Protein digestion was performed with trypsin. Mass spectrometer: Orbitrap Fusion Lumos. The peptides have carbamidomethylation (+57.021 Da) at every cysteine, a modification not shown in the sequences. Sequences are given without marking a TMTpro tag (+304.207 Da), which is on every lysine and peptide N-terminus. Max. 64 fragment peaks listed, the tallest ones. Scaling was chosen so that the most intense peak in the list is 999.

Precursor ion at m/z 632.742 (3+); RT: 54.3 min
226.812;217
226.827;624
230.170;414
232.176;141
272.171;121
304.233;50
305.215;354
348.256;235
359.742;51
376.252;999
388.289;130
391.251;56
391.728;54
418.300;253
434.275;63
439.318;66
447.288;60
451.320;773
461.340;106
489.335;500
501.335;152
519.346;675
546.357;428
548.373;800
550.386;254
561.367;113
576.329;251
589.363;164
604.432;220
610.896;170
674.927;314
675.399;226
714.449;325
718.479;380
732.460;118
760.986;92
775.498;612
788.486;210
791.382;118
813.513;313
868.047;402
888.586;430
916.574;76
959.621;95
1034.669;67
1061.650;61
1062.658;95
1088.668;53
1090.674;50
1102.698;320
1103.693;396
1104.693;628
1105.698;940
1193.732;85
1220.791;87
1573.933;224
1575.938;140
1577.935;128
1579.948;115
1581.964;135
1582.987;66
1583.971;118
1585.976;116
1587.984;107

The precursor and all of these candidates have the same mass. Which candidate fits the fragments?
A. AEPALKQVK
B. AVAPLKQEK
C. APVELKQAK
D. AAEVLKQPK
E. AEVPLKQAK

The answer is AAEVLKQPK, option D.

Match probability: 99%
Ion assignments: 376.252: b1, 548.373: y2, 451.320: y1, 546.357: y4-NH3²⁺, 305.215: tag ion, 714.449: b8-H2O²⁺, 674.927: b7²⁺, 576.329: b3, 348.256: a1, 675.399: b4, 788.486: b5, 610.896: b6²⁺, 760.986: y8²⁺, 1220.791: b6, 447.288: b2